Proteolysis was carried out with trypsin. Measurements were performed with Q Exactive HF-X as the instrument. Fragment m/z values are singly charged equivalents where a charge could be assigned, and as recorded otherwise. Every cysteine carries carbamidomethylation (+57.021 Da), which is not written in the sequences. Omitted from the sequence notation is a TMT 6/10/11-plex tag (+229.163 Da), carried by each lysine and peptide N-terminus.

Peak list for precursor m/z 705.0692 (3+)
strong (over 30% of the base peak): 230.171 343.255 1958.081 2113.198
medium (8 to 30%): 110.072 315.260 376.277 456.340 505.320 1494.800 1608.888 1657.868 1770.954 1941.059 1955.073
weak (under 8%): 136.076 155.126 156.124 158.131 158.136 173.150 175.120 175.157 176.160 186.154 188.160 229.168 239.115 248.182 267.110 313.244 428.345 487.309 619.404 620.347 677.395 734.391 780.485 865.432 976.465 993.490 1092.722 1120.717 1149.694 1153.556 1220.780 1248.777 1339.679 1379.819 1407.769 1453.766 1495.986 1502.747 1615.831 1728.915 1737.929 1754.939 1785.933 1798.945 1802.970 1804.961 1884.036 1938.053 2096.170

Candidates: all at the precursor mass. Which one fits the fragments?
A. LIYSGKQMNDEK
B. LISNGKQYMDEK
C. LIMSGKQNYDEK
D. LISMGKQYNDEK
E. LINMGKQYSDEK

LIYSGKQMNDEK (A). Count the b and y ions that match: 18 for A, 9 for B, 9 for C, 11 for D and 9 for E.

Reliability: 0.99
Annotation: Imm-Y = 136.08, tag ion = 230.17, a1 = 315.26, b1 = 343.26, y1 = 376.28, a2 = 428.35, b2 = 456.34, y2-H2O = 487.31, y2 = 505.32, b3 = 619.40, y3 = 620.35, y4 = 734.39, y5 = 865.43, y6-NH3 = 976.47, y6 = 993.49, a6 = 1092.72, b6 = 1120.72, a7 = 1220.78, b7 = 1248.78, b8 = 1379.82, y8 = 1407.77, y9 = 1494.80, b10 = 1608.89, y10 = 1657.87, b11 = 1737.93, y11 = 1770.95, precursor = 2113.20